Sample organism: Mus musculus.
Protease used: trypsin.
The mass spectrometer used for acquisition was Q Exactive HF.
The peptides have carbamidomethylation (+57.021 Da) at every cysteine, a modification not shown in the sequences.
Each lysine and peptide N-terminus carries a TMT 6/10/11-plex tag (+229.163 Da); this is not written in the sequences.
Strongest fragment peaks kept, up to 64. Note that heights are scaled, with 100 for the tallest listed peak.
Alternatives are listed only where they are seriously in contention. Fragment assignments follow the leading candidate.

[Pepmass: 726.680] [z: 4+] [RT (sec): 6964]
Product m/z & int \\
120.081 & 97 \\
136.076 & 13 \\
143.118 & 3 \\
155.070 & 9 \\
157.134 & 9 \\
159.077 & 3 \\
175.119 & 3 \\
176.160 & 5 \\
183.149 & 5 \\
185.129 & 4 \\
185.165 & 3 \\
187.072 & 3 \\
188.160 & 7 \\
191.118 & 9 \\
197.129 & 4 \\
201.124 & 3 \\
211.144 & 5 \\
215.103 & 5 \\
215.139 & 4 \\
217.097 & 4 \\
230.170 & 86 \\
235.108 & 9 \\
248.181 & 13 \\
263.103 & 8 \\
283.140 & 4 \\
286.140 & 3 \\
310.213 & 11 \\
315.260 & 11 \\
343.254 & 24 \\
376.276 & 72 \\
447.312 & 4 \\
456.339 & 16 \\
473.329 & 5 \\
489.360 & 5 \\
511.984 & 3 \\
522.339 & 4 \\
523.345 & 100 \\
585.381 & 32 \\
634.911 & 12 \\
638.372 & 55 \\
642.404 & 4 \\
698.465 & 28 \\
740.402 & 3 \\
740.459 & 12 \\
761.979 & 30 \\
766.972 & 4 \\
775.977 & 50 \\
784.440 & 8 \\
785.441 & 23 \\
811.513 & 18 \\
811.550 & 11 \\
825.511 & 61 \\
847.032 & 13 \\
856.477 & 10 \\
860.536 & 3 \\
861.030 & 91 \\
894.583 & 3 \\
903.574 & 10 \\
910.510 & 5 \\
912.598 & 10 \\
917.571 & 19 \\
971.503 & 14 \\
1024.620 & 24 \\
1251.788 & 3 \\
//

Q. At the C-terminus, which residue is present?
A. Lysine, written K.

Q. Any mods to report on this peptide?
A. Nope.

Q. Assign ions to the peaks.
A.
  120.081 imm. F
  157.134 int. AL-CO
  159.077 int. DA-CO
  185.129 int. AL
  187.072 int. DA
  197.129 int. LT-H2O
  201.124 int. TV
  215.103 int. VD
  215.139 int. LT
  230.170 whole tag
  235.108 int. FD-CO
  263.103 int. FD
  283.140 int. PNA
  286.140 int. VDA
  315.260 a1
  343.254 b1
  376.276 y1
  456.339 b2
  523.345 y2
  585.381 b3
  634.911 b9^2+
  638.372 y3
  698.465 b4
  740.459 b11^2+
  766.972 b12-H2O^2+
  775.977 b12^2+
  785.441 y4
  811.550 b5
  825.511 b13^2+
  856.477 y5
  861.030 b14^2+
  894.583 b6-H2O
  912.598 b6
  917.571 b15^2+
  971.503 y6
  1024.620 b17^2+
  1251.788 b9-NH3

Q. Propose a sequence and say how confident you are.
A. ILELLTVTRPNAVALVDAFDFK 0.99

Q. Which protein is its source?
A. Peroxisomal acyl-coenzyme A oxidase 1 (Acox1, Q9R0H0), residues 592 to 613 (shared; other genes: 1).

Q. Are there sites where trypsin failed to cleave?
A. The peptide contains none.